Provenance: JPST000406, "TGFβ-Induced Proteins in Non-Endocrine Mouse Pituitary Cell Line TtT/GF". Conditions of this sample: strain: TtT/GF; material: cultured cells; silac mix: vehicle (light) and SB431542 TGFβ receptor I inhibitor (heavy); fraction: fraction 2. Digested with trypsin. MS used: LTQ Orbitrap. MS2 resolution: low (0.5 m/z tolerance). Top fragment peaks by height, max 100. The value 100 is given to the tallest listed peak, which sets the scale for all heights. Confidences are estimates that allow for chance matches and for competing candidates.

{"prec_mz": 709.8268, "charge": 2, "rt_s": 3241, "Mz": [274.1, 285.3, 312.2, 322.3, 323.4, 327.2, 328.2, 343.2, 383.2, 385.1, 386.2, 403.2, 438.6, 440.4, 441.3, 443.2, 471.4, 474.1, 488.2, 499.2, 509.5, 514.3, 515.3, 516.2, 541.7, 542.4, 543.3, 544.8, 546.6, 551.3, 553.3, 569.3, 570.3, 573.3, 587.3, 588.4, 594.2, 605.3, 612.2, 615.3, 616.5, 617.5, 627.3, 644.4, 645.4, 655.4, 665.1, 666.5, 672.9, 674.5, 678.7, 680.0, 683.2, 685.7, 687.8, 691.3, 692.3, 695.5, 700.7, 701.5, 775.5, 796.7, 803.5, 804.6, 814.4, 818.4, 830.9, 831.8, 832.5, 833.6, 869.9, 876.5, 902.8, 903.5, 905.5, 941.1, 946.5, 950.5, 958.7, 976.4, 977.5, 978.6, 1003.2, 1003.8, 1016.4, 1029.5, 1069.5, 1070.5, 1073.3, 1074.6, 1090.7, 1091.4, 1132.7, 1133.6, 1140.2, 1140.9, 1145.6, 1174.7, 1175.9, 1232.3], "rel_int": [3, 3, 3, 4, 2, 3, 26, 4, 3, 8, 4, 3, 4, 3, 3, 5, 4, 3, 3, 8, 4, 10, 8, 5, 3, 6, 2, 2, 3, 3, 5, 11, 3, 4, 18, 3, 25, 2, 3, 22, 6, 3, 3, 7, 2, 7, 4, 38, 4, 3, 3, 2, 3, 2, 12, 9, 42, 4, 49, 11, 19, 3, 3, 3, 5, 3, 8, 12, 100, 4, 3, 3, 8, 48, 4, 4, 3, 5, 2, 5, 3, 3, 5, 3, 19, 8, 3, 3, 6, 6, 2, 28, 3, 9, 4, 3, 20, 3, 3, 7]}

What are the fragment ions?
328.2: y2 | 443.2: y3 | 514.3: y4 | 615.3: y5 | 775.5: y6 | 832.5: y7 | 903.5: y8 | 1016.4: y9 | 1145.6: y10 | 274.1: b2 | 403.2: b3 | 587.3: b5 | 644.4: b6 | 905.5: b8 | 976.4: b9 | 1091.4: b10 | 814.4: y7-H2O | 385.1: b3-H2O | 569.3: b5-H2O | 488.2: a4 | 700.7: prec-H2O++ | 570.3: b5-H2O iso1 | 588.4: b5 iso1 | 616.5: y5 iso1 | 645.4: b6 iso1 | 833.6: y7 iso1 | 977.5: b9 iso1

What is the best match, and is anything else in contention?
WSELAGC(cam)TADFR(+6) (confidence 99%)

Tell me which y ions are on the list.
y2, y3, y4, y5, y6, y7, y8, y9 and y10.

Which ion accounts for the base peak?
m/z 832.5 is y7: the last 7 residues (GCTADFR), charge 1+.

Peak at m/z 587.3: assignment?
The peak at m/z 587.3 is assigned to b5, which represents the first 5 residues (WSELA), charge 1+.